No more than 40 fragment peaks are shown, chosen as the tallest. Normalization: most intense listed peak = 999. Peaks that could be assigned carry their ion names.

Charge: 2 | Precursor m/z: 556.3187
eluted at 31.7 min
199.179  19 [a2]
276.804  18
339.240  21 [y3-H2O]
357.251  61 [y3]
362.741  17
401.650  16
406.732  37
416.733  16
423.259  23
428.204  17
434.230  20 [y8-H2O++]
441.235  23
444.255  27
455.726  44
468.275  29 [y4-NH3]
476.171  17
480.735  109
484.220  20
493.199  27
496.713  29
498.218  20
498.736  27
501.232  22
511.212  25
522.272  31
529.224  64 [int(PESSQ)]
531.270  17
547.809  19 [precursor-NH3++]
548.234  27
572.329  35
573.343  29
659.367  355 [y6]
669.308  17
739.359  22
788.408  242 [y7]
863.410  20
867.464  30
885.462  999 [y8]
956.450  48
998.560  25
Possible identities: {"LLPESSQPLK": "confident, 99%"}
Theoretical neutral mass: 1110.6285 Da
Bond coverage: 4 of 9
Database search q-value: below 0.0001
Protein match: Thioredoxin-related transmembrane protein 1 (TMX1, Q0Z7W6)
Residues: 222-231
Protein's organism: Bos taurus
Residues whose order the peaks leave open: S5-Q7, P8-K10

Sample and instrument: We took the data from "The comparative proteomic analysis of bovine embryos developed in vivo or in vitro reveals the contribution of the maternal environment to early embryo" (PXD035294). The sample comes from Bos taurus. Conditions of this sample: material: pool of 4 embryos; time: blastocyst. Digestion protease: trypsin. Spectrometer: timsTOF.